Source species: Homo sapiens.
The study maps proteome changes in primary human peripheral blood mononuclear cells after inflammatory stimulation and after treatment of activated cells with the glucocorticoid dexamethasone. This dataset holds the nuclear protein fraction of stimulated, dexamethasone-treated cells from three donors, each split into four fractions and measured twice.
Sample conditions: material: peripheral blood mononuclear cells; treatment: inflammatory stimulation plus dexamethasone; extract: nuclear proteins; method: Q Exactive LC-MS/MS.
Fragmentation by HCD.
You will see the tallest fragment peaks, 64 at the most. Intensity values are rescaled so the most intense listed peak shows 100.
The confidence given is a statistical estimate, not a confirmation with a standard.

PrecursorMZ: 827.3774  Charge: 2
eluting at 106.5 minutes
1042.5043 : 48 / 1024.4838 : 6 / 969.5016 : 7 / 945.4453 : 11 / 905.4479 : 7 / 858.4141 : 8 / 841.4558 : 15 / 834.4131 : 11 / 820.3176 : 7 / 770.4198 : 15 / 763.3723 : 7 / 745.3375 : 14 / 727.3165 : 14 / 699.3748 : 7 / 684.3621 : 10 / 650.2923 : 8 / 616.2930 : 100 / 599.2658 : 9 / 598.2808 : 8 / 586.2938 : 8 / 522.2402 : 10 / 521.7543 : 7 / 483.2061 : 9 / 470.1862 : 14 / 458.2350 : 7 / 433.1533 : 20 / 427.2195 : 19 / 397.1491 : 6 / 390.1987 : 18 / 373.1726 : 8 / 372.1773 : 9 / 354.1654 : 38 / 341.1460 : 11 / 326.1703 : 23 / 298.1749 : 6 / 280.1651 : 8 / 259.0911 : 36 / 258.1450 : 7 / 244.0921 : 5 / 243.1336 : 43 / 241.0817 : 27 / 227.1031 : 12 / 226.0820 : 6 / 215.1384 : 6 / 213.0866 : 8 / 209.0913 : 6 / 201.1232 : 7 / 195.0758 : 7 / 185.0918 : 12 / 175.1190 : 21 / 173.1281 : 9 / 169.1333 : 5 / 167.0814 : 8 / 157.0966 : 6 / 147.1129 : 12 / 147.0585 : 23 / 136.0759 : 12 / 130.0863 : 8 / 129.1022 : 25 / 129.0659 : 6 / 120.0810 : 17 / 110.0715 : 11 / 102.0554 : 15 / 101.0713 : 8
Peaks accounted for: 147.1129 [y1+] | 390.1987 [y3+] | 616.2930 [y5+] | 745.3375 [y6+] | 858.4141 [y7+] | 945.4453 [y8+] | 1042.5043 [y9+] | 521.7543 [y9++] | 241.0817 [b2+] | 354.1654 [b3+] | 483.2061 [b4+] | 129.1022 [y1-H2O+] | 130.0863 [y1-NH3+] | 258.1450 [y2-H2O+] | 373.1726 [y3-NH3+] | 598.2808 [y5-H2O+] | 599.2658 [y5-NH3+] | 727.3165 [y6-H2O+] | 1024.4838 [y9-H2O+] | 213.0866 [a2+] | 326.1703 [a3+] | 157.0966 [PS-CO internal] | 167.0814 [PS-H2O internal] | 173.1281 [SL-CO internal] | 185.0918 [PS internal] | 201.1232 [SL internal] | 209.0913 [EP-H2O internal] | 215.1384 [EI-CO internal] | 226.0820 [EN-H2O internal] | 227.1031 [EP internal] | 243.1336 [EI internal] | 244.0921 [EN internal] | 259.0911 [EE internal] | 280.1651 [PSL-H2O internal] | 298.1749 [PSL internal] | 341.1460 [PEN internal] | 372.1773 [EIE internal] | 427.2195 [EPSL internal] | 470.1862 [EPEN internal] | 101.0713 [Q immonium] | 102.0554 [E immonium]
Best candidate: [Gln->pyro-Glu]-QEIEEPSLEPENEK (prob. 0.99)
Mass error: -0.9 ppm; Organism: Homo sapiens